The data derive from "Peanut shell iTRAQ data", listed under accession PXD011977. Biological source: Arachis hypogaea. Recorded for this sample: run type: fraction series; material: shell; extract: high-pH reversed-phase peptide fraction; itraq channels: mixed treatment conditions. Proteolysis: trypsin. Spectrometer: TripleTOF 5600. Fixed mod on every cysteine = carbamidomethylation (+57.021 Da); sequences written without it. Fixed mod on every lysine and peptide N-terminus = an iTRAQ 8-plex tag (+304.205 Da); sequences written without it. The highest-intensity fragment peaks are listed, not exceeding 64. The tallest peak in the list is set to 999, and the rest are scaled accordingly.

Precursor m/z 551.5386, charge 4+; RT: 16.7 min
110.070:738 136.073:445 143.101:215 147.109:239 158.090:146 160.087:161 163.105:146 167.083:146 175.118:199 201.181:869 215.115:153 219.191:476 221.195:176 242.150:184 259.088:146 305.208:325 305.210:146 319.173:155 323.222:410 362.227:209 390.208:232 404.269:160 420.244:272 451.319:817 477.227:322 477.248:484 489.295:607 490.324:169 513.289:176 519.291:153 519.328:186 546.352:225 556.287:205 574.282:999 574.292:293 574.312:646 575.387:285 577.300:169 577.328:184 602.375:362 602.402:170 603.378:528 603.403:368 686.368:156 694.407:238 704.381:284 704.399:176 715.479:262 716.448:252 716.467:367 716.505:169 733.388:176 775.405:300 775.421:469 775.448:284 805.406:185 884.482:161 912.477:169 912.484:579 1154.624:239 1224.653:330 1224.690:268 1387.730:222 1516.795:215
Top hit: DVANAHIQAYEIPSASGR
Estimated probability: 0.99
Modifications: only the fixed ones | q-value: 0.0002 | Precursor neutral mass: 2202.125 Da
What each peak is:
imm(H) 110.070
imm(Y) 136.073
y1-NH3 158.090
y3²⁺ 160.087
y1 175.118
y2-NH3 215.115
whole tag 305.210
y3 319.173
y4 390.208
b1 420.244
y5 477.248
b7²⁺ 513.289
y6-H2O 556.287
y6 574.292
b8²⁺ 577.328
b4-H2O 686.368
b4 704.381
b5 775.421
b6 912.484
b9 1224.653
b10 1387.730
b11 1516.795